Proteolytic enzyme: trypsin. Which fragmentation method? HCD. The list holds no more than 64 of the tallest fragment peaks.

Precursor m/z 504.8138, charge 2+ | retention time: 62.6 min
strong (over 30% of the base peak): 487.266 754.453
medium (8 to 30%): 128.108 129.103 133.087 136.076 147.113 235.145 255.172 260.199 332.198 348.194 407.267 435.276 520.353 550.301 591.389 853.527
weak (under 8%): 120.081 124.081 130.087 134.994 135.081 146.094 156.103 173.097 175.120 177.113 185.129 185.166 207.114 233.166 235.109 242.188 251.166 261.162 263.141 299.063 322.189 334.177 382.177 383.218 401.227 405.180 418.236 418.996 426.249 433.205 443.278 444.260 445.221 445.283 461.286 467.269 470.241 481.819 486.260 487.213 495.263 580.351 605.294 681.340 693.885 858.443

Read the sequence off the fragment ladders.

Charge 2+ and m/z 504.8138 put the neutral mass of the precursor at 1007.613 Da.

y ladder (C-terminus first), start = water + proton (19.018):
y1 147.113: +128.095 = K
y2 260.199: +113.086 = L/I
y3 407.267: +147.068 = F
y4 520.353: +113.086 = L/I
y5 591.389: +71.036 = A
y6 754.453: +163.064 = Y
y7 853.527: +99.074 = V
Spacing between the final y ion and MH+: 155.09 = L/I with the terminal +42.01

Start at 1.007 (a proton) and follow the b series from the N-terminus:
b1 156.103: +155.096 = L/I with the terminal +42.01
b2 255.172: +99.069 = V
b3 418.236: +163.064 = Y

It matches (ac)-LVYAIFLK, which is 1007.606 Da by calculation. Caveat: nothing in these steps tells L from I.

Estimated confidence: 0.99
Marked peaks: 754.453 -> y6, 591.389 -> y5, 136.076 -> immonium Y, 407.267 -> y3, 520.353 -> y4, 348.194 -> internal-YAI, 128.108 -> a1, 332.198 -> internal-AIF, 255.172 -> b2, 853.527 -> y7, 260.199 -> y2, 147.113 -> y1, 129.103 -> y1-H2O, 495.263 -> internal-YAIF, 156.103 -> b1, 120.081 -> immonium F, 334.177 -> internal-VYA, 418.236 -> b3, 130.087 -> y1-NH3, 445.283 -> internal-AIFL, 242.188 -> y2-H2O